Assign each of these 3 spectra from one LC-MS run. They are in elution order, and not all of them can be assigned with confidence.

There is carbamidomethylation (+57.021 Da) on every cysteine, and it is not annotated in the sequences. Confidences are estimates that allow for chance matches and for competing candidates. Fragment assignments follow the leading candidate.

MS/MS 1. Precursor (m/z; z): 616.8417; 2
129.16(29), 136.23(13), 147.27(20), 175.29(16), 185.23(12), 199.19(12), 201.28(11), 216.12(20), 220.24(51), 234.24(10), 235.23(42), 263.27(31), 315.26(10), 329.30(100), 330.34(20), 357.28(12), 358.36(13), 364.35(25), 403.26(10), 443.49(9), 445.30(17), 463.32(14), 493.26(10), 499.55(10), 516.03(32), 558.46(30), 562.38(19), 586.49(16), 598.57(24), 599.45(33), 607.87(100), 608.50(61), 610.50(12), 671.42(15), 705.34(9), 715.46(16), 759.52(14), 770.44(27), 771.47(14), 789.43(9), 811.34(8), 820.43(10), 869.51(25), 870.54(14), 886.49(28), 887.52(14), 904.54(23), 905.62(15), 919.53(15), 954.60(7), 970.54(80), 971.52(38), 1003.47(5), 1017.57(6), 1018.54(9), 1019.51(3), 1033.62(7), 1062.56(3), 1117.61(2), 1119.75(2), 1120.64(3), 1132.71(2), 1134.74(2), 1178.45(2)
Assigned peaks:
m/z 175.29: y1
m/z 329.30: y3
m/z 558.46: y5
m/z 671.42: y6
m/z 770.44: y7
m/z 869.51: y8
m/z 970.54: y9
m/z 263.27: b2
m/z 364.35: b3
m/z 463.32: b4
m/z 562.38: b5
m/z 789.43: b7
m/z 904.54: b8
m/z 445.30: b4-H2O
m/z 886.49: b8-H2O
m/z 235.23: a2
m/z 607.87: p-H2O^2
m/z 771.47: y7 iso1
m/z 870.54: y8 iso1
m/z 905.62: b8 iso1
m/z 971.52: y9 iso1
Shortlist:
  [+26.0157]-VHTVVLNDPGR | 75%

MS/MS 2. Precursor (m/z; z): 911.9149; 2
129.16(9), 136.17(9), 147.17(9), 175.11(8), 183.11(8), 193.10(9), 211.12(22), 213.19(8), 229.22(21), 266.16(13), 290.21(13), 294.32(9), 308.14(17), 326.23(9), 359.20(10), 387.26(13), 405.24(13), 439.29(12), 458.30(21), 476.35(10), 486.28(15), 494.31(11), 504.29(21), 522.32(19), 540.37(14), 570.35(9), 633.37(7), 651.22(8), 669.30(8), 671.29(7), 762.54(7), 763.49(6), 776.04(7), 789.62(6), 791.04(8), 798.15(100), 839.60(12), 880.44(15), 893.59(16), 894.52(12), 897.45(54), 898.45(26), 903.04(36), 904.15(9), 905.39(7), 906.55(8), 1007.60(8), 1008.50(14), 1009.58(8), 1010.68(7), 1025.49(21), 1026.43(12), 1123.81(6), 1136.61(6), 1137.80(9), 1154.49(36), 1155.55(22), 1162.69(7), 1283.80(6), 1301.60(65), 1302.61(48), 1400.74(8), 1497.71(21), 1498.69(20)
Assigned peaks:
m/z 147.17: y1
m/z 439.29: y3
m/z 540.37: y4
m/z 671.29: y5
m/z 897.45: y7
m/z 1025.49: y8
m/z 1154.49: y9
m/z 1301.60: y10
m/z 1400.74: y11
m/z 1497.71: y12
m/z 798.15: y13^2
m/z 229.22: b2
m/z 326.23: b3
m/z 522.32: b5
m/z 669.30: b6
m/z 129.16: y1-H2O
m/z 880.44: y7-NH3
m/z 1007.60: y8-H2O
m/z 1008.50: y8-NH3
m/z 1136.61: y9-H2O
m/z 211.12: b2-H2O
m/z 308.14: b3-H2O
m/z 405.24: b4-H2O
m/z 504.29: b5-H2O
m/z 494.31: a5
m/z 903.04: p-H2O^2
m/z 136.17: immonium Y
m/z 898.45: y7 iso1
m/z 1009.58: y8-NH3 iso1
m/z 1026.43: y8 iso1
m/z 1155.55: y9 iso1
m/z 1302.61: y10 iso1
m/z 1498.69: y12 iso1
Shortlist:
  [+42.0106]-EGPPVFEQPEMTYEK | 50%

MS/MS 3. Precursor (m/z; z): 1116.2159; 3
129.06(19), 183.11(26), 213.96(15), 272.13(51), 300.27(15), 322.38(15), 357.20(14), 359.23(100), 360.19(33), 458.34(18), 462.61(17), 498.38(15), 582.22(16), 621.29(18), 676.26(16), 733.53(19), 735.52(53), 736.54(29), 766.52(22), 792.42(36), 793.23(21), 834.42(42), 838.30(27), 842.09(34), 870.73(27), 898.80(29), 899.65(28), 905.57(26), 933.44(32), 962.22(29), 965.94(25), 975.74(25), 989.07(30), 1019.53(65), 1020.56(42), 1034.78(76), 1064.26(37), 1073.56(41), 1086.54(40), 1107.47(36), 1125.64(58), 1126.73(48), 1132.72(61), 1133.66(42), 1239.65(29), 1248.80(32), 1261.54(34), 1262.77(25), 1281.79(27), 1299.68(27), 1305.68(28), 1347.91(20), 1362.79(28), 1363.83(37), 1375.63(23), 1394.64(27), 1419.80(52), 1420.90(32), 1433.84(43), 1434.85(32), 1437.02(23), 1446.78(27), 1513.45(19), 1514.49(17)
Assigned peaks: nothing assigned
Shortlist: unidentified

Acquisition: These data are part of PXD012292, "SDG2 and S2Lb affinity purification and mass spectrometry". The material is from Arabidopsis thaliana. Affinity purification-mass spectrometry was used to identify proteins interacting with the Arabidopsis histone H3K4 methyltransferase SDG2 and the COMPASS-like subunit S2Lb. Immunoprecipitates from myc-SDG2 and S2Lb-GFP expressing seedlings were compared with wild-type seedling controls across biological replicates. Digestion enzyme: trypsin. Instrument | Orbitrap Fusion. Fragment masses are of low resolution, good to about 0.5 m/z.